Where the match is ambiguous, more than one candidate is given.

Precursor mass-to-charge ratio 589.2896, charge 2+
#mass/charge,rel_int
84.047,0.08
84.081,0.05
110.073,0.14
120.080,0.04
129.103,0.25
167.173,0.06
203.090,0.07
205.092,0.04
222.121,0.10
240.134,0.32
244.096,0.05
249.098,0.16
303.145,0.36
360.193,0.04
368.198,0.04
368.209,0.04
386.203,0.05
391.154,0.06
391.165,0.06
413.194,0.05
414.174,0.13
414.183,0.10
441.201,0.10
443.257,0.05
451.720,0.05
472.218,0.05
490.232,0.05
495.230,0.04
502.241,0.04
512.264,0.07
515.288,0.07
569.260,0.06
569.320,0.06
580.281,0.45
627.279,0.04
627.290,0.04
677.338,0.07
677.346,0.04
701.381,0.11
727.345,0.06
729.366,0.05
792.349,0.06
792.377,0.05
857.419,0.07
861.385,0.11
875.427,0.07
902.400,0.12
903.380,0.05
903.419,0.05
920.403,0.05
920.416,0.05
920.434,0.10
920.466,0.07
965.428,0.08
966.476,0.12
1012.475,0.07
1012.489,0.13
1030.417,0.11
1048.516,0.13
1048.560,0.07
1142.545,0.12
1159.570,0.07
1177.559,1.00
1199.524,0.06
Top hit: EKQDFVQHF, secure, 99%
Theoretical neutral mass: 1176.5564 Da; Precursor mass error: +7.0 ppm; Explained intensity: 54%; Bonds covered: 6 of 8; Protein: Farnesyl pyrophosphate synthase (FDPS, P14324); Location: 79-87; Organism: Homo sapiens; Measured neutral mass: 1176.565 Da; Residues the ladder does not order: F5-Q7
What each peak is: 84.081 imm. K-17; 110.073 imm. H; 120.080 imm. F; 240.134 b2-18; 303.145 y2; 368.198 b3-18; 386.203 b3; 413.194 y3-18; 414.174 y3-17; 451.720 y7-18^2; 490.232 internal QDFV; 512.264 y4-18; 580.281 prec-18^2; 677.338 y5; 729.366 b6-18; 792.377 y6; 857.419 b7-18; 875.427 b7; 902.400 y7-18; 920.434 y7; 1012.489 b8; 1048.516 y8; 1177.559 prec

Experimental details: Sample organism: Homo sapiens. Sample conditions: strain: LCL 721.220; material: B-lymphoblast cell line; genotype: HLA-B*44:05 with tapasin; extract: MHC class I immunoaffinity purified peptides, acid eluted; fraction: 4. Enzyme: none (no digestion step). Measurements were performed with TripleTOF 5600 as the instrument.